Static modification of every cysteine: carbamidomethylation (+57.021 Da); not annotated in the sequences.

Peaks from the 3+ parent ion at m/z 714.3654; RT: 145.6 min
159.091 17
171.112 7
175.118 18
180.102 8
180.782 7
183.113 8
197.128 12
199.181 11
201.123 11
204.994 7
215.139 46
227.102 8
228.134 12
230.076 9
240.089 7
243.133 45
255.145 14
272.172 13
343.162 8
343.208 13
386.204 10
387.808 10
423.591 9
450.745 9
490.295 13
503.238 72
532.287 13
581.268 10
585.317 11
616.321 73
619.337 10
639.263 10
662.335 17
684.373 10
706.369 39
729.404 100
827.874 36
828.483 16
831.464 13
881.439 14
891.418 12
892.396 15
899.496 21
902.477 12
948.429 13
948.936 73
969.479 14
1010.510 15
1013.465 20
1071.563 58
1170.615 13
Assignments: y1 at 175.12; y2 at 272.17; y3 at 343.21; y4 at 503.24; y5 at 616.32; y6 at 729.40; y7 at 828.48; y10 at 1071.56; y11 at 1170.62; b2 at 230.08; y2-NH3 at 255.15; int(LG) at 171.11; int(SL-H2O) at 183.11; int(SL) at 201.12; int(LGG) at 228.13; int(AVGD) at 343.16; W immonium at 159.09
What it could be:
1. DNGWLGGSLAVGDAVLICAPR (0.99)
Theoretical neutral mass: 2140.0735 Da | Error: +0.4 ppm | From protein: Uncharacterized protein (MEDL_60557, A0A8S3USZ6) | Observed mass: 2140.074 Da

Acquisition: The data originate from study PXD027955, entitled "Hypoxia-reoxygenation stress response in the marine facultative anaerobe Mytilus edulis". Taxonomy: Mytilus edulis. The sample: material: digestive gland mitochondria; extract: phosphoprotein enrichment; treatment: normoxic control. Enzymatic digestion was performed using trypsin. Instrument = Q Exactive.